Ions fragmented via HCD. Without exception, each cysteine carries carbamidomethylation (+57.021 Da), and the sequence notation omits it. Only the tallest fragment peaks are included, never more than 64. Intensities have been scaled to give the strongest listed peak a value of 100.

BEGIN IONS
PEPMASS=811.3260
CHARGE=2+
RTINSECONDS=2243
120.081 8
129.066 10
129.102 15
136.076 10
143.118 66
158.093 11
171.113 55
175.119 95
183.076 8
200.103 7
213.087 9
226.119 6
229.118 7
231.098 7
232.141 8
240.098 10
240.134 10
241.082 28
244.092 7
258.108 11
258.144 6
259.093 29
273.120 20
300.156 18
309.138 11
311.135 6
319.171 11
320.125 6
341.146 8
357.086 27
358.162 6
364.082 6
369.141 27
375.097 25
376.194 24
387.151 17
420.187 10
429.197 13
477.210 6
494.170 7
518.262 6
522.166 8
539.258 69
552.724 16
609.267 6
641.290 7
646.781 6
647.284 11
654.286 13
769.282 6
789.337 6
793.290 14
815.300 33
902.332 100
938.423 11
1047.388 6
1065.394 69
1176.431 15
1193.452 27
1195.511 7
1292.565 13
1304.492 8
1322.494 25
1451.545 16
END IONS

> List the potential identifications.
AVEEQ[Deamidated]YSCDYGSGR
Conf.: 99%

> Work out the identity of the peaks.
| m/z | ion |
|---|---|
| 136.076 | immonium Y |
| 143.118 | a2 |
| 158.093 | y1-NH3 |
| 171.113 | b2 |
| 175.119 | y1 |
| 229.118 | internal VE |
| 231.098 | internal EE-CO |
| 232.141 | y2 |
| 241.082 | internal EE-H2O |
| 259.093 | internal EE |
| 300.156 | b3 |
| 319.171 | y3 |
| 358.162 | internal VEE |
| 376.194 | y4 |
| 429.197 | b4 |
| 539.258 | y5 |
| 654.286 | y6 |
| 1047.388 | y9-NH3 |
| 1065.394 | b9-H2O |
| 1176.431 | y10-NH3 |
| 1193.452 | y10 |
| 1304.492 | y11-H2O |
| 1322.494 | y11 |
| 1451.545 | y12 |

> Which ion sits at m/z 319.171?
m/z 319.171 is identified as y3, representing the last 3 residues (SGR), charge 1+.

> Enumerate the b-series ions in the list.
b2, b3 and b4.

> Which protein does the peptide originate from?
Solute carrier family 25 member 3 (SLC25A3, Q00325), residues 50 to 63.